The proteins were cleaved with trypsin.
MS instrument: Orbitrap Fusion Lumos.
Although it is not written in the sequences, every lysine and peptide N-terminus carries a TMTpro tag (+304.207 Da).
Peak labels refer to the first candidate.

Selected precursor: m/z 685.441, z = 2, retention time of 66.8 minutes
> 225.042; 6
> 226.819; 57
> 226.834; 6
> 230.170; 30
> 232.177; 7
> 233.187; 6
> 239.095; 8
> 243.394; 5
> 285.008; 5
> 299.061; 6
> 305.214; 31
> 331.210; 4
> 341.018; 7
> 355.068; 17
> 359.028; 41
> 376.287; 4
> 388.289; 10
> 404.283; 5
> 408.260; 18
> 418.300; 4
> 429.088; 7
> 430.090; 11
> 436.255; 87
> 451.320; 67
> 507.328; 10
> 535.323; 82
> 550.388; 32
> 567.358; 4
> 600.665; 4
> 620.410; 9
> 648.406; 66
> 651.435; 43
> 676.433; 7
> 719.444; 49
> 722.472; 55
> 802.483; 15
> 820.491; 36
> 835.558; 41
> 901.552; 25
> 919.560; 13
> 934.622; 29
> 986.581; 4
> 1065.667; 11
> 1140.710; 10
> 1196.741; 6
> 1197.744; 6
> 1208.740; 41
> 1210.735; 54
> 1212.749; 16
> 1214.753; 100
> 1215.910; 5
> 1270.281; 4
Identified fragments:
305.21 → tag ion
408.26 → a1
436.26 → b1
451.32 → y1
507.33 → a2
535.32 → b2
550.39 → y2
620.41 → a3
648.41 → b3
651.44 → y3
676.43 → prec-H2O²⁺
719.44 → b4
722.47 → y4
802.48 → b5-H2O
820.49 → b5
835.56 → y5
901.55 → b6-H2O
919.56 → b6
934.62 → y6
Sequence: MVIATVK
Est. probability: 99%
Modified residues: only the fixed ones
Calculated mass: 1368.8660 Da
Explained intensity: 58%
Backbone bonds with an ion: 6 of 6
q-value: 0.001